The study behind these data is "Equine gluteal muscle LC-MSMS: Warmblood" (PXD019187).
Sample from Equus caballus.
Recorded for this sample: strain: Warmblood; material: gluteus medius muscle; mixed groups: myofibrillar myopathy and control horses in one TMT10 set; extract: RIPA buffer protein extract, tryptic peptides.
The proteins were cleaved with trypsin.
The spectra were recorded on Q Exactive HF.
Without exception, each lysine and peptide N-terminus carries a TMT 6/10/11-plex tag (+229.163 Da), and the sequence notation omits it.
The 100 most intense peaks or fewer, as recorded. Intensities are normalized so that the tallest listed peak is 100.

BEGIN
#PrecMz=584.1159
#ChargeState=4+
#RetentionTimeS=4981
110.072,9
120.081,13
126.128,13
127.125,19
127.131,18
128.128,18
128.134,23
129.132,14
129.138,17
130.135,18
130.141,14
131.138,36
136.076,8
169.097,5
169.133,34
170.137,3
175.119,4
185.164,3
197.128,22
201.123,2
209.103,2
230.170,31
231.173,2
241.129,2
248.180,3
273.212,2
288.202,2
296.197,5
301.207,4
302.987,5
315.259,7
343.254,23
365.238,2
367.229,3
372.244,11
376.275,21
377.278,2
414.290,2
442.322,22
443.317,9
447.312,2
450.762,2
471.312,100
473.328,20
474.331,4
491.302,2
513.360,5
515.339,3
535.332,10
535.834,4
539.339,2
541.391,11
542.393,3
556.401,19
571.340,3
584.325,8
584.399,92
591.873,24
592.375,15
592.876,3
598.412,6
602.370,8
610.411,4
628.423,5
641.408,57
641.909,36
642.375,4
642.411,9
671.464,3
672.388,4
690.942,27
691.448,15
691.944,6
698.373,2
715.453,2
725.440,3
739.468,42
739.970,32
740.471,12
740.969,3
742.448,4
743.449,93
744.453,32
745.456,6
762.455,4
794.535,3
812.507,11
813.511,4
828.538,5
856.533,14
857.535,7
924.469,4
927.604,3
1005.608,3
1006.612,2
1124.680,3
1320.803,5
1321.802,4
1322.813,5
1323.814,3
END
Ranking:
1) LVVSDIPVVLTRPLEPK (confidence 99%)
Mods: only the fixed ones; Chemical formula: C103[13C]8H191N23[15N]2O28; Calculated monoisotopic mass: 2332.4499 Da; Share of listed intensity explained: 69%; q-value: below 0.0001; Observed mass: 2332.434 Da
Peak identities: tag reporter 126.128, tag reporter 127.125, tag reporter 127.131, tag reporter 128.128, tag reporter 128.134, tag reporter 129.132, tag reporter 129.138, tag reporter 130.135, tag reporter 130.141, tag reporter 131.138, int PV-CO 169.133, int PV-CO M+1 170.137, int PV 197.128, cleaved tag 230.170, cleaved tag M+1 231.173, int PVV 296.197, a(1) 315.259, b(1) 343.254, y(1) 376.275, y(1) M+1 377.278, b(2) 442.322, y(2) 473.328, y(2) M+1 474.331, y(7)²⁺ 535.332, y(7)²⁺ M+1 535.834, b(3) 541.391, b(3) M+1 542.393, y(8)²⁺ 591.873, y(8)²⁺ M+1 592.375, y(8)²⁺ M+2 592.876, y(3) 602.370, b(4)-H2O 610.411, b(4) 628.423, y(9)²⁺ 641.408, y(9)²⁺ M+1 641.909, y(9)²⁺ M+2 642.411, y(10)²⁺ 690.942, y(10)²⁺ M+1 691.448, y(10)²⁺ M+2 691.944, y(4) 715.453, b(5)-H2O 725.440, y(11)²⁺ 739.468, y(11)²⁺ M+1 739.970, y(11)²⁺ M+2 740.471, y(11)²⁺ M+3 740.969, b(5) 743.449, b(5) M+1 744.453, b(5) M+2 745.456, y(5) 812.507, y(5) M+1 813.511, a(6) 828.538, b(6) 856.533, b(6) M+1 857.535